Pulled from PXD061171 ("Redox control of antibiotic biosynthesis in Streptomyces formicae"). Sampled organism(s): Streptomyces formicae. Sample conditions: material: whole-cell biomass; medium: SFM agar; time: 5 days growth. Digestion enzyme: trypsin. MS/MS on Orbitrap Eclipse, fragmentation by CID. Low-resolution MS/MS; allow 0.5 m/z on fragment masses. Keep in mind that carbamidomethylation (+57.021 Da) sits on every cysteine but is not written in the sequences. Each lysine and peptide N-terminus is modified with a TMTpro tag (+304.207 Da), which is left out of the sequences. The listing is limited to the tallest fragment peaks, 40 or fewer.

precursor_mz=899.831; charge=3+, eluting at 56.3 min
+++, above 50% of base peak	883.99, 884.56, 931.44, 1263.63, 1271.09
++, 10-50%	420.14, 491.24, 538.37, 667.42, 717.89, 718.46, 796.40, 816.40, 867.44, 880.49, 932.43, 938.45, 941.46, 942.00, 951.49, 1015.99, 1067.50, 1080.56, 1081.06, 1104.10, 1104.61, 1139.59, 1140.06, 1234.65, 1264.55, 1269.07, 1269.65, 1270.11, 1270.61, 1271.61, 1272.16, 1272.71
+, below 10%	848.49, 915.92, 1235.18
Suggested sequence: DAPVEDAKPVEAAEESK (firm, 99%)
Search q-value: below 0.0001; Taxon: Streptomyces formicae; Order taken from the database: P3-E5, P9-V10, S16-K17
Identified fragments: y11^2+ (883.99) | b6 (931.44) | y9 (1263.63) | b8^2+ (717.89) | b5 (816.40) | y16^2+ (1139.59) | b1 (420.14) | b6 isotope (932.43) | y9 isotope (1264.55) | y12^2+ (941.46) | b14^2+ (1015.99) | y6 (938.45) | y15^2+ (1104.10) | b13^2+ (951.49) | b11^2+ (880.49) | y3 (667.42) | y4 (796.40) | y2 (538.37) | b15^2+ (1080.56) | b2 (491.24) | y5 (867.44) | y7 (1067.50) | y10^2+ (848.49) | b12^2+ (915.92)